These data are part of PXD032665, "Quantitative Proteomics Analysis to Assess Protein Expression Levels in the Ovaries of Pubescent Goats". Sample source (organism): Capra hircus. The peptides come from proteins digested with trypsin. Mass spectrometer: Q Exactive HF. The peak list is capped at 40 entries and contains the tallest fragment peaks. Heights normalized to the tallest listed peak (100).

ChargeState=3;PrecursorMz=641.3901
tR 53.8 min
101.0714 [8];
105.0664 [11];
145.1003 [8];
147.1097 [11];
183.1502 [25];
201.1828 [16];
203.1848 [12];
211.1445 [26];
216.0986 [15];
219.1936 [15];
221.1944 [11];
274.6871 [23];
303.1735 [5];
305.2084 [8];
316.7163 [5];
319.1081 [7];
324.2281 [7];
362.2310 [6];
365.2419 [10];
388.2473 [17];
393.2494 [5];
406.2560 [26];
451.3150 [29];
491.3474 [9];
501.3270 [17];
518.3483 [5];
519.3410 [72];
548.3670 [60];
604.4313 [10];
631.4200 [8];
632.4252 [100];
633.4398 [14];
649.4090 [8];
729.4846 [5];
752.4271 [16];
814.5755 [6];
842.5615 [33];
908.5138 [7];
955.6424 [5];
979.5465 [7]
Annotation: 451.3150 y1 +K(+304.21); 548.3670 y2 +P; 274.6871 y2++; 649.4090 y3 +T; 752.4271 y4 +C; 406.2560 b1 +(+304.21)-T; 519.3410 b2 +I; 632.4252 b3 +I; 729.4846 b4 +P; 842.5615 b5 +L; 955.6424 b6 +I; 501.3270 b2-H2O; 491.3474 a2; 604.4313 a3; 211.1445 internal IP; 216.0986 internal SQ; 324.2281 internal IIP; 101.0714 immonium Q; 305.2084 cleaved tag
Potential peptides:
- (+304.21)-TIIPLISQCTPK(+304.21) (99%)
PTMs: an iTRAQ 8-plex tag on the N-terminus and an iTRAQ 8-plex tag on K12; Chemical formula: C73[13C]14H152N20[15N]2O23S; Theoretical neutral mass: 1921.1532 Da; Taxon: Capra hircus; Observed mass: 1921.148 Da; Order not shown by the fragments: S7-Q8